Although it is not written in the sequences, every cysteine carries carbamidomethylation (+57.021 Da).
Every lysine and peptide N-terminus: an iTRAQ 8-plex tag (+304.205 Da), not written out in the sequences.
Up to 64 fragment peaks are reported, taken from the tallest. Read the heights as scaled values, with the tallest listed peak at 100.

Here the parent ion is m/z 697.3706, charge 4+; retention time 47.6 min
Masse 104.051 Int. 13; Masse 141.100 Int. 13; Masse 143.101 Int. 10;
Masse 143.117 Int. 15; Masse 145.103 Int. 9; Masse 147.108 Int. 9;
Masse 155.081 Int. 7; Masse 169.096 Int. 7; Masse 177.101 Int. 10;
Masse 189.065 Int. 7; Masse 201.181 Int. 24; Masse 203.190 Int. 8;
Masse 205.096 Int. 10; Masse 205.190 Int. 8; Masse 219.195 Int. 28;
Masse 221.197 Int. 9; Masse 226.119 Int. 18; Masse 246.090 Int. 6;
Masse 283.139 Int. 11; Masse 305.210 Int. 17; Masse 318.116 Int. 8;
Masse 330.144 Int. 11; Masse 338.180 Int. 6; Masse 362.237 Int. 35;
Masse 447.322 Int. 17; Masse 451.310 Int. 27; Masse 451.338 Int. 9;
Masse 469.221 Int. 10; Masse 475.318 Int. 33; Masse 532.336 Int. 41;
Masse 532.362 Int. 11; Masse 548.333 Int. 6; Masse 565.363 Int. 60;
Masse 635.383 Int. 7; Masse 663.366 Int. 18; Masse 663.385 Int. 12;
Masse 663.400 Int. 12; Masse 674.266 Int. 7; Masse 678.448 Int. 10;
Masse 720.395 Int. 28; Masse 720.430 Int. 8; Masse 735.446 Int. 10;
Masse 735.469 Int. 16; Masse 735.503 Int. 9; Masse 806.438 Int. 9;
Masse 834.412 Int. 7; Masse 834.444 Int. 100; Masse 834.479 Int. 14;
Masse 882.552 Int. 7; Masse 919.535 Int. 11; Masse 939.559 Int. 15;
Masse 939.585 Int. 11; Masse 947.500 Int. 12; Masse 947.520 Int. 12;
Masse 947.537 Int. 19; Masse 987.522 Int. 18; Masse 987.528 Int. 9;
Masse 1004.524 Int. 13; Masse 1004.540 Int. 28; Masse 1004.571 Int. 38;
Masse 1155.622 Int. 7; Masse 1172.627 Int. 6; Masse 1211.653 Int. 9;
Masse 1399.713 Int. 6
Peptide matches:
- GIGMGNLGPAGMGMEGIGFGINK: 99%
Modifications: only the fixed ones
Elemental formula: C107[13C]14H200N32[15N]2O34S3
Error: -0.2 ppm
Source protein: Heterogeneous nuclear ribonucleoprotein M (Hnrnpm, Q9D0E1)
Position in protein: 322-344
Precursor neutral mass: 2785.453 Da
Peak assignments:
  104.051 imm(M)
  155.081 int. GP
  169.096 int. PA
  177.101 int. GF-CO
  205.096 int. GF
  226.119 int. GPA
  246.090 int. GMG
  283.139 int. GPAG
  305.210 tag ion
  362.237 b1
  447.322 a2
  451.310 y1
  475.318 b2
  532.336 b3
  548.333 y2-NH3
  565.363 y2
  635.383 a4
  663.385 b4
  678.448 y3
  720.395 b5
  735.469 y4
  834.444 b6
  882.552 y5
  919.535 a7
  939.559 y6
  947.520 b7
  987.522 b8-NH3
  1004.540 b8
  1155.622 b10-NH3
  1172.627 b10
  1211.653 b11-H2O
  1399.713 b13-H2O

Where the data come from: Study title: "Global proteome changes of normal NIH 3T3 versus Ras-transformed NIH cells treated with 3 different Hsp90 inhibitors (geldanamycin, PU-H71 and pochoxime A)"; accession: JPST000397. Derived from Mus musculus. Recorded for this sample: material: cultured fibroblast cells; time: 24 h treatment; medium: DMEM with 10% fetal bovine serum; mixed in run: normal NIH-3T3 and Ras-transformed NIH-3T3 cells treated with vehicle (DMSO), geldanamycin, PU-H71 or pochoxime A. Cleaved with trypsin. Tandem mass spectra were obtained on TripleTOF 5600.